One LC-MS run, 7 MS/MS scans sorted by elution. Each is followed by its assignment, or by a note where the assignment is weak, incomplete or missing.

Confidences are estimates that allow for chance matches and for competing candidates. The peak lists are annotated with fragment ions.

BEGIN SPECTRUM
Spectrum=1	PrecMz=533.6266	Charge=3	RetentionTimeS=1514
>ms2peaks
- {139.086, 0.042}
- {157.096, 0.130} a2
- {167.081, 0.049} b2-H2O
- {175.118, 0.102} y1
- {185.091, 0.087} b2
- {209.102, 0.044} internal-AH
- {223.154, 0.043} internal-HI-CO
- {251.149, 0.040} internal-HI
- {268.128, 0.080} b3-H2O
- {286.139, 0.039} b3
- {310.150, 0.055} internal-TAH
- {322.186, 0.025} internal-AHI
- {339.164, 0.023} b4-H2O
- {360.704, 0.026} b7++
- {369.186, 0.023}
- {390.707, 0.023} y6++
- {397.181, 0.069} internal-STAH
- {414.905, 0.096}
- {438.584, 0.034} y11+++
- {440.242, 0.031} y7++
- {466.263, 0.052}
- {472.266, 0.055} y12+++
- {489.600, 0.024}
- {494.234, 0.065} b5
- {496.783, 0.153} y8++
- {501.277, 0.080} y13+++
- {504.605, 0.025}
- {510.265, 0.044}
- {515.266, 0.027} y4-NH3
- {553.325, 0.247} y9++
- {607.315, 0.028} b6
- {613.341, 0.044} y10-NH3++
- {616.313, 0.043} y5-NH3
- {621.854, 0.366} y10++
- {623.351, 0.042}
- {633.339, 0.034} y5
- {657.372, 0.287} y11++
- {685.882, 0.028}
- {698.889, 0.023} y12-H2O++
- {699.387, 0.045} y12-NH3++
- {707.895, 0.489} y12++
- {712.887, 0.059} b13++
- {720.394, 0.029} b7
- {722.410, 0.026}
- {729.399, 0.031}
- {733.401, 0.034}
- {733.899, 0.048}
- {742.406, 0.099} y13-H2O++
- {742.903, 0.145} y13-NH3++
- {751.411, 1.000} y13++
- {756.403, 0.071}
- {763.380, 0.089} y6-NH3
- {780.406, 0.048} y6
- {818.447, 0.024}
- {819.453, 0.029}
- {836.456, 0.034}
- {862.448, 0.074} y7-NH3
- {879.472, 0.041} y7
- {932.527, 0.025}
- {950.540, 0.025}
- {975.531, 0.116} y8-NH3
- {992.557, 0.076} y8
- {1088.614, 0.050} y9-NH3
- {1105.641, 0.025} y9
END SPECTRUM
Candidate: PSTAHILVFTSNRR
Estimated confidence: very high
Modified residues: none | Error: -6.8 ppm | From protein: Pyruvate kinase (Fjoh_1141, A5FKV1)

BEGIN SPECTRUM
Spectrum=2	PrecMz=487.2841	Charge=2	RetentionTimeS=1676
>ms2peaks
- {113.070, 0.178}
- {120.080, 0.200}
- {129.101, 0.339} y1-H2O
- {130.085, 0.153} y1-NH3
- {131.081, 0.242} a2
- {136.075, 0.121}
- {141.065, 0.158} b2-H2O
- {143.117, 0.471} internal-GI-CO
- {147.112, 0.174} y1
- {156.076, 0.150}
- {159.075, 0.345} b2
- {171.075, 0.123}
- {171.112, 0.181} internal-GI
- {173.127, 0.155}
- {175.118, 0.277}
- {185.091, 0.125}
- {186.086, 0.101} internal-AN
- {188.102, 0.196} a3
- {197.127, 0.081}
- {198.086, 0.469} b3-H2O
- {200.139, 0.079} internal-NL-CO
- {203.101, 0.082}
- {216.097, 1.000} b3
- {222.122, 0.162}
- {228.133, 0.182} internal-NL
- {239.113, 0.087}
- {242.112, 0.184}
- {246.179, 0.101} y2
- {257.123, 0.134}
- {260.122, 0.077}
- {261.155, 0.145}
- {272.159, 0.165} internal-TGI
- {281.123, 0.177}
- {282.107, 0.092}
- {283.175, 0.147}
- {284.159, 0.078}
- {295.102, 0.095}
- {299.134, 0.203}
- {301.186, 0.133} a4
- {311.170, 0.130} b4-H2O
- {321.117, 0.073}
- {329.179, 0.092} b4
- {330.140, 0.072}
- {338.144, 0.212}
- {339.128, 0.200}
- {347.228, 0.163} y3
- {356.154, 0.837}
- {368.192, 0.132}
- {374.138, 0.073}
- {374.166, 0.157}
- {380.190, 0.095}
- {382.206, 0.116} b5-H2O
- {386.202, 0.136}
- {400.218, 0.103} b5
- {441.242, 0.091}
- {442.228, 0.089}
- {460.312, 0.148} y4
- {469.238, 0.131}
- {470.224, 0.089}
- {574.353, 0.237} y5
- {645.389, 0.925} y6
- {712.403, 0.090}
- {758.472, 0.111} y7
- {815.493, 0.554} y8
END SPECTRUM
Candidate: GTGIANLTVK
Estimated confidence: very high
Modified residues: none | Error: -6.9 ppm | From protein: Lipid/polyisoprenoid-binding YceI-like domain-containing protein (Fjoh_1781, A5FJ05)

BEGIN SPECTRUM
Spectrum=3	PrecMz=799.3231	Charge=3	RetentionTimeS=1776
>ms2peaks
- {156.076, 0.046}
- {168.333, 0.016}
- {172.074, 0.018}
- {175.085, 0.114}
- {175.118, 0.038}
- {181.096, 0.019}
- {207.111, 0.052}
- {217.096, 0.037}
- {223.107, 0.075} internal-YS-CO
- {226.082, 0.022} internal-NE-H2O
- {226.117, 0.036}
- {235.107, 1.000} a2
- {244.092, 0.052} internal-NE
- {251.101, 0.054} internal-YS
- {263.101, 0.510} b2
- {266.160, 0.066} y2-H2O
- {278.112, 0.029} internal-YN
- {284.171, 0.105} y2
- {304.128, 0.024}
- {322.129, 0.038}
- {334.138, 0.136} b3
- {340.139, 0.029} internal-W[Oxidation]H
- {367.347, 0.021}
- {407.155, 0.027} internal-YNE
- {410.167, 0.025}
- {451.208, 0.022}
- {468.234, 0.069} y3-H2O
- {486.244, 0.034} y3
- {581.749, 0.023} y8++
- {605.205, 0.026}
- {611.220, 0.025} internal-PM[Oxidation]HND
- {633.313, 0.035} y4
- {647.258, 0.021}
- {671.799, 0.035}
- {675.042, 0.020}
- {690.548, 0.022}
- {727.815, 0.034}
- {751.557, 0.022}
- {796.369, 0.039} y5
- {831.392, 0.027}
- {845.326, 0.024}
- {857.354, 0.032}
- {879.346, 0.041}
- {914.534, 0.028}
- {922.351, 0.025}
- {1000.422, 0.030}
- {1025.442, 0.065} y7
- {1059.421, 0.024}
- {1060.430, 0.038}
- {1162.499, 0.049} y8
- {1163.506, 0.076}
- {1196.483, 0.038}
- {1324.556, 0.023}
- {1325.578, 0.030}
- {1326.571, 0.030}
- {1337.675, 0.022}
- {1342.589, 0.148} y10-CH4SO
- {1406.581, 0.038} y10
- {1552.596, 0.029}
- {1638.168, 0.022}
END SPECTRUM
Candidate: DFAYSYNEPM[Oxidation]HNDYFW[Oxidation]HK
Estimated confidence: moderate

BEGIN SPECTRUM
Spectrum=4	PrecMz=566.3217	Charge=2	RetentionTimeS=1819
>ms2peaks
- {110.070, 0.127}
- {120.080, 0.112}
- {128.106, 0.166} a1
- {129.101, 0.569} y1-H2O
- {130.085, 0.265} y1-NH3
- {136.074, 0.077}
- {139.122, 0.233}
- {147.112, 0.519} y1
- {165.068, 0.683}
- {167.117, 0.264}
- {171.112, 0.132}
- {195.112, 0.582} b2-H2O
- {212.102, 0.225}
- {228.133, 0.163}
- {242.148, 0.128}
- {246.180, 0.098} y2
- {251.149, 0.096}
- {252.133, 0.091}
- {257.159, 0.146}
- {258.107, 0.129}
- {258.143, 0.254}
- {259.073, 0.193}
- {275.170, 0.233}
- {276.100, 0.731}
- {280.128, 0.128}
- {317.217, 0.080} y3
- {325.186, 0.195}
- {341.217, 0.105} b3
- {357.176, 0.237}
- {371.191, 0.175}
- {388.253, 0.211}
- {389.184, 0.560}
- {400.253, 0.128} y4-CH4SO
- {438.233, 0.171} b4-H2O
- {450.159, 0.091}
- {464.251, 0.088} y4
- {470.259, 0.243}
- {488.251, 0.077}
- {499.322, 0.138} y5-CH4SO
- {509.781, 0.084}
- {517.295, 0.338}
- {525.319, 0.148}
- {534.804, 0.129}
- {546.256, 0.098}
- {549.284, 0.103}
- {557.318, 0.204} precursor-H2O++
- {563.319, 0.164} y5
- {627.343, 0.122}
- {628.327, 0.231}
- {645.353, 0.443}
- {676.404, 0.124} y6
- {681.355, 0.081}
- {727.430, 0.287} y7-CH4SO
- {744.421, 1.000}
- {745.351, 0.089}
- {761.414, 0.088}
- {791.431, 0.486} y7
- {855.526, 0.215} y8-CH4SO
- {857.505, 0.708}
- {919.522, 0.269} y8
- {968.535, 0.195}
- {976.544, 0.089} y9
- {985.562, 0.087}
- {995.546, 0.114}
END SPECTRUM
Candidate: [Acetyl]-IGKDIVM[Oxidation]AVK
Estimated confidence: moderate
Alternative assignments: IGK[Acetyl]DIVM[Oxidation]AVK [very low]
The fragments leave the site open.
From protein: Probable transcriptional regulatory protein Fjoh_2560 (Fjoh_2560, A5FGS7)

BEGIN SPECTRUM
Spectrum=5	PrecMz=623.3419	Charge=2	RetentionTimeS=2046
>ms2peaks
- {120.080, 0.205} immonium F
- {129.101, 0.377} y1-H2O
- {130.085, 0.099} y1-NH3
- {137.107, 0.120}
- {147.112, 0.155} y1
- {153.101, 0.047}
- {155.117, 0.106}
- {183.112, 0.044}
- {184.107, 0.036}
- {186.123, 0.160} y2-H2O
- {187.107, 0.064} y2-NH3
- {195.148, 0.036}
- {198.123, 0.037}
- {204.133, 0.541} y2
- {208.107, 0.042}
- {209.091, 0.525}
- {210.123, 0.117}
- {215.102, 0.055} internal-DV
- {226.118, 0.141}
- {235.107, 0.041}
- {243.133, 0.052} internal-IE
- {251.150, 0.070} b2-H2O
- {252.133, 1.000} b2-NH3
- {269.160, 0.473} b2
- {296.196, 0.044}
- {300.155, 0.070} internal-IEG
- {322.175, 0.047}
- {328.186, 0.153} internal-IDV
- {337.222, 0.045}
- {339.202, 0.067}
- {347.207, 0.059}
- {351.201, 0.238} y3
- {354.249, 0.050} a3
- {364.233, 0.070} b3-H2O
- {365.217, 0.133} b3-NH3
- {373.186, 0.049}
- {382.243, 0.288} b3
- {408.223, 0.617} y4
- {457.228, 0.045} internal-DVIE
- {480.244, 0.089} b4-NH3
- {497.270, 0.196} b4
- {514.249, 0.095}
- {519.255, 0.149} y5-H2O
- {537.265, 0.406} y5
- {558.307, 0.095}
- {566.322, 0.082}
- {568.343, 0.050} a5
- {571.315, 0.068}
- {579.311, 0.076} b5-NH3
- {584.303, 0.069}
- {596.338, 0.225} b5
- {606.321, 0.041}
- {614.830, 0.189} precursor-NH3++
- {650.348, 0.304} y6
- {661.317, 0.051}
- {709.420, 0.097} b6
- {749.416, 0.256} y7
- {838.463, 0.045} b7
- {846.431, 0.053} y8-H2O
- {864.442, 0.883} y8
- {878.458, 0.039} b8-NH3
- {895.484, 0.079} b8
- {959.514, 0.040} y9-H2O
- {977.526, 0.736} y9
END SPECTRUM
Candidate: [Delta:H(2)C(2)]-NKIDVIEGFGK
Estimated confidence: high
Modified residues: an acetaldehyde adduct on the N-terminus | Error: -5.8 ppm | From protein: Dihydrolipoyl dehydrogenase (Fjoh_4676, A5FAU2)

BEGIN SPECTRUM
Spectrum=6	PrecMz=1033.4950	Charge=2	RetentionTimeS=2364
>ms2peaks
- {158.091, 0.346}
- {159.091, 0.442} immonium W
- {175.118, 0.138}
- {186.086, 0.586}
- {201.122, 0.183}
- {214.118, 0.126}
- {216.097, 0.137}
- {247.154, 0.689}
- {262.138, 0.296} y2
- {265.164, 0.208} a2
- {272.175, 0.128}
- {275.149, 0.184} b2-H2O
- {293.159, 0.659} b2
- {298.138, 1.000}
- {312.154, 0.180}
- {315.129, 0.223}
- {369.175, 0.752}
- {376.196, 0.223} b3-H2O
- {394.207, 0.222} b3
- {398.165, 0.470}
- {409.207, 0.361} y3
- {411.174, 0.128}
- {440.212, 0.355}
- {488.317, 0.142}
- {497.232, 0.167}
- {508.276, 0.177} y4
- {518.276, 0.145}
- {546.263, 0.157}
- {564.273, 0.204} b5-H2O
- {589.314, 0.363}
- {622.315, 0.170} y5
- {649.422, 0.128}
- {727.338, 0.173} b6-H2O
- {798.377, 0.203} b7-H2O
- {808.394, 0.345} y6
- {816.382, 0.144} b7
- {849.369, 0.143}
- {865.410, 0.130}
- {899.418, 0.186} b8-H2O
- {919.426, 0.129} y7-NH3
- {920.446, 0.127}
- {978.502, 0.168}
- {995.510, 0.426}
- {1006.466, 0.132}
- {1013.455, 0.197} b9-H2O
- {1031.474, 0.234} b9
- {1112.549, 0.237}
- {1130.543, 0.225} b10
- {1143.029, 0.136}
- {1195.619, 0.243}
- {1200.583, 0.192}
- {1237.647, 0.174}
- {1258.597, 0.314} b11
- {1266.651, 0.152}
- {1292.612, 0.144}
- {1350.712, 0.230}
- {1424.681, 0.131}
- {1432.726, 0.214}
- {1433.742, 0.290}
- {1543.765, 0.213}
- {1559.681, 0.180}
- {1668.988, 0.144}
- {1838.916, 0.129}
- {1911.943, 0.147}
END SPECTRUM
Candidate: [Acetyl]-HLTSTYATNVQWNVFDK
Estimated confidence: low

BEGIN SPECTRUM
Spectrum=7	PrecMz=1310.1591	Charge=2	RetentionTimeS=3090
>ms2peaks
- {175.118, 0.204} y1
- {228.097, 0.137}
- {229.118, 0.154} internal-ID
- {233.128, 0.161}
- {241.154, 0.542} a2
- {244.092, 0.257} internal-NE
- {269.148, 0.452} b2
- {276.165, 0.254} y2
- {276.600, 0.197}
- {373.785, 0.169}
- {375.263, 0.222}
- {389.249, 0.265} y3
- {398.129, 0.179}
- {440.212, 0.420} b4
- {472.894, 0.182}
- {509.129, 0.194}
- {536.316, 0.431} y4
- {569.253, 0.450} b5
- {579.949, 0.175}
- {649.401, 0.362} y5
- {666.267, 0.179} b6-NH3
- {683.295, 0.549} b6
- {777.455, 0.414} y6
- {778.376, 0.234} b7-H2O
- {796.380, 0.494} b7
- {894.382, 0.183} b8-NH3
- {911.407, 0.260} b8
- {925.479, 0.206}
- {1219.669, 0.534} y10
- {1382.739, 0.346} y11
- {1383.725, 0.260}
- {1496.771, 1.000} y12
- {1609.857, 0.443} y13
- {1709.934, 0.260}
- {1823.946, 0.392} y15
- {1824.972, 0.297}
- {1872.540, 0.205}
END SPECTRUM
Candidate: [Delta:H(2)C(2)]-ELGNENIDVINYTNNIQLFITR
Estimated confidence: high
Modified residues: an acetaldehyde adduct on the N-terminus | Error: -11.6 ppm | From protein: Transcription termination/antitermination protein NusA (nusA, A5FJF8)

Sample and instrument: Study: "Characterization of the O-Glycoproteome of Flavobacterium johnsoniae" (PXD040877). Organism(s): Flavobacterium johnsoniae UW101. Sample details: strain: UW101; material: soluble fraction; extract: SDS-PAGE gel bands, trypsin digest. enzyme=trypsin. Data were collected on Orbitrap Fusion Lumos.